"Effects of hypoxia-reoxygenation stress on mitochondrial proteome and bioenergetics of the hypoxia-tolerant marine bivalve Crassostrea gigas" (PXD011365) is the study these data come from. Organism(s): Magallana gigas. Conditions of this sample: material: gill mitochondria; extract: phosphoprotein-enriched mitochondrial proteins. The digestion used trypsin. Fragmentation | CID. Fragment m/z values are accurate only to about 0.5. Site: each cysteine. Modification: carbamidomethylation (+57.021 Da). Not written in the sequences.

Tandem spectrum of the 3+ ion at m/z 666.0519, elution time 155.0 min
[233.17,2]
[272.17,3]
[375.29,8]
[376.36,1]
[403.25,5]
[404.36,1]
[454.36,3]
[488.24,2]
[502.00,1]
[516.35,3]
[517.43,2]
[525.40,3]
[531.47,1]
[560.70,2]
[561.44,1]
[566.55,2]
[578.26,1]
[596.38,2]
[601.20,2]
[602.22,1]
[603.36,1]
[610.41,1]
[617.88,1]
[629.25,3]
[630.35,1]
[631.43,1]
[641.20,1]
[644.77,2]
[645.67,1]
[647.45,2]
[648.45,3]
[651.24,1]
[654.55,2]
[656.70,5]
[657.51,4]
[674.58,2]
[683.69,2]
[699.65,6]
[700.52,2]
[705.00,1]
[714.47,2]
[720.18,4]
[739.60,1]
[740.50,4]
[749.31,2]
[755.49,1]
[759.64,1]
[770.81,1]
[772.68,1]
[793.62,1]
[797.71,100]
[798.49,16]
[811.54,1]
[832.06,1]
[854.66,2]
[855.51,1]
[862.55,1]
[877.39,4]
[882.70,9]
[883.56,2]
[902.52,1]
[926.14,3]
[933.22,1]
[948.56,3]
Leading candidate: MTGIPVPEGVLPLLGHLPR
Match probability: 0.99
Also possible: -
Mass error: -0.0 ppm; Explained intensity: 51%; Cleavages seen: 3 of 18; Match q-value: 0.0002; Measured neutral mass: 1995.134 Da; Order taken from the database: M1-T2, G3-I4, P5-V6, P7-R19
Peak labels: 699.65 (y13 2+), 797.71 (y15 2+ +PV), 882.70 (y17 2+ +GI), 403.25 (b4), 375.29 (a4), 404.36 (b4 13C)